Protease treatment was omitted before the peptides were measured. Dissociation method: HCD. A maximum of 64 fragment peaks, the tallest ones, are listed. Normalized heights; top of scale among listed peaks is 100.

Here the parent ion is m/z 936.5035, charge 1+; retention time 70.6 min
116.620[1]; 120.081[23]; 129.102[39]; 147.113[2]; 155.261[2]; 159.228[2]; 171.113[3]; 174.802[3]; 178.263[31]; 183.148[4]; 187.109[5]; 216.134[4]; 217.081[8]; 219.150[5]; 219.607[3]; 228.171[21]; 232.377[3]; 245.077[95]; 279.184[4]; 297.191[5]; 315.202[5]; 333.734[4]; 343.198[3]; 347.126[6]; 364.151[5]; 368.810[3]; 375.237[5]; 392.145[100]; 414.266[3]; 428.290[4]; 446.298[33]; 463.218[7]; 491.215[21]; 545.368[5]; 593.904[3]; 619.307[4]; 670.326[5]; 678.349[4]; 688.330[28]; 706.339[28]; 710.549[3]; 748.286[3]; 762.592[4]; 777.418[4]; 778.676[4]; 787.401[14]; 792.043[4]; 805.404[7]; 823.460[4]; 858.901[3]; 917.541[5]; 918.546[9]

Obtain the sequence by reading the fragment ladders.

Precursor neutral mass is 935.496 Da (m/z 936.5035, charge state 1+).

Starting from a proton (1.007), the b series reads from the N-terminus:
b2 245.077: +244.070 = tentatively D + E, or M(+15.99) + P, order unknown
b3 392.145: +147.068 = F
b4 491.215: +99.070 = V
b5 619.307: +128.092 = K
b6 706.339: +87.032 = S
b7 805.404: +99.065 = V
Step from the final b ion to the whole peptide (MH+ - H2O): 113.09 = L/I

Reading, N- to C-terminus: [244.070 Da]FVKSVL (unresolved stretches are given as masses). L is written for L/I.

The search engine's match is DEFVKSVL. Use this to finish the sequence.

The gap of 244.070 is DE, calculated 244.070.
Whole peptide: calculated 935.496 Da, measured 935.496.

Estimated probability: 99%
Ions assigned: b3+ at 392.15; b2+ at 245.08; y4+ at 446.30; b6+ at 706.34; b6-H2O+ at 688.33; imm. F at 120.08; b4+ at 491.22; int. VK at 228.17; b7-H2O+ at 787.40; a2+ at 217.08; b7+ at 805.40; a4+ at 463.22; int. VKS at 315.20; a3+ at 364.15; y5+ at 545.37; int. SV at 187.11; int. VKS-H2O at 297.19; int. FVK at 375.24; b5+ at 619.31; y4-H2O+ at 428.29; int. KS at 216.13; a6+ at 678.35; a7+ at 777.42